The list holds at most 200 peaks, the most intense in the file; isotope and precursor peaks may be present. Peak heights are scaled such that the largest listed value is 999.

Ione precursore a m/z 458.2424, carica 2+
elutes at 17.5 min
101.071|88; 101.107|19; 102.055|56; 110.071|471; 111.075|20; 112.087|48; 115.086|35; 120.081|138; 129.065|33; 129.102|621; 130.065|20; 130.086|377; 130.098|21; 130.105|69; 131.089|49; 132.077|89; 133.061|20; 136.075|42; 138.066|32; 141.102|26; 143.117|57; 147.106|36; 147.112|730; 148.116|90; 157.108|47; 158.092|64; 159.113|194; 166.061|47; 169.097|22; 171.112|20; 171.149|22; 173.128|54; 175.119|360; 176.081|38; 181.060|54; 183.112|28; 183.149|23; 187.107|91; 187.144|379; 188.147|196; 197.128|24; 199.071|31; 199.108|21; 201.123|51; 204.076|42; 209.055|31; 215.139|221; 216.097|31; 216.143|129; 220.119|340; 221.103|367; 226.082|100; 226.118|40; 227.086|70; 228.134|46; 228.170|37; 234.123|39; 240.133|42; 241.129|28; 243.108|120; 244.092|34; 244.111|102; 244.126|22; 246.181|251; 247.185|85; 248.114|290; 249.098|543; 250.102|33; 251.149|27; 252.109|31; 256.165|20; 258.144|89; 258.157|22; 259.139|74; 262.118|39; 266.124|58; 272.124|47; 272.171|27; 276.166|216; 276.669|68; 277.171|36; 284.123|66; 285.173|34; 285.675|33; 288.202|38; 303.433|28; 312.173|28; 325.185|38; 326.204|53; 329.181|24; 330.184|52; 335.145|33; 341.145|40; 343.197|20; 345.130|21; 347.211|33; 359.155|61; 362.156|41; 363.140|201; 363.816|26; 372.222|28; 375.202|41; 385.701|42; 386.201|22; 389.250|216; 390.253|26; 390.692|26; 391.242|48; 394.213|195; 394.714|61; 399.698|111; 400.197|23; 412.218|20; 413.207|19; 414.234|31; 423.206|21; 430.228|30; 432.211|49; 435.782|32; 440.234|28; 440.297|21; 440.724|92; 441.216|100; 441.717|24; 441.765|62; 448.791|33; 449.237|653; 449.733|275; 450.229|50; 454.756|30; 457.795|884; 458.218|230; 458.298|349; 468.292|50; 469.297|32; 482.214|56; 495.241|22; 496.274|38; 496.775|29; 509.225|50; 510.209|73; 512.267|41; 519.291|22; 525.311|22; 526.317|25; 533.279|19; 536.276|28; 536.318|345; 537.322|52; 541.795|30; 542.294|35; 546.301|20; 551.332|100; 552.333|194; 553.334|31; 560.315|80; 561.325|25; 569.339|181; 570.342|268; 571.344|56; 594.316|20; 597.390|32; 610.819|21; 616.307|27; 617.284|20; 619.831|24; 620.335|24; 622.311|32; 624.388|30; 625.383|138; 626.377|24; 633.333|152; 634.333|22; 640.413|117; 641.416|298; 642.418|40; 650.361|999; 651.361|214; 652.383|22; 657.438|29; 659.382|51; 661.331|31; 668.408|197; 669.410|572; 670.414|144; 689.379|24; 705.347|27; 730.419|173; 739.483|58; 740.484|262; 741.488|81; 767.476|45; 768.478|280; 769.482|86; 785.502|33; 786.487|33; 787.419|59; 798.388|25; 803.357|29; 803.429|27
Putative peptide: QHNFLTR
How sure: 0.99
PTMs: none
Calculated mass: 914.4722 Da
Bonds covered: 6 of 6
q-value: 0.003
Peptide ends: one end was not made by the enzyme
Peaks accounted for: 101.071 (a1), 110.071 (imm H), 111.075 (imm H isotope), 112.087 (imm R-NH3), 120.081 (imm F), 157.108 (y1-H2O), 158.092 (y1-NH3), 175.119 (y1), 248.114 (b2-H2O), 249.098 (b2-NH3), 250.102 (b2-NH3 isotope), 258.157 (y2-H2O), 259.139 (y2-NH3), 266.124 (b2), 276.166 (y2), 277.171 (y2 isotope), 362.156 (b3-H2O), 363.140 (b3-NH3), 372.222 (y3-NH3), 375.202 (int NFL), 385.701 (y6-NH3++), 386.201 (y6-NH3++ isotope), 389.250 (y3), 390.253 (y3 isotope), 394.213 (y6++), 394.714 (y6++ isotope), 449.237 (parent-H2O++), 449.733 (parent-NH3++), 509.225 (b4-H2O), 510.209 (b4-NH3), 519.291 (y4-NH3), 536.318 (y4), 537.322 (y4 isotope), 622.311 (b5-H2O), 633.333 (y5-NH3), 634.333 (y5-NH3 isotope), 650.361 (y5), 651.361 (y5 isotope), 787.419 (y6)

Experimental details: Cleavage enzyme: trypsin. Data acquired on Q Exactive HF-X.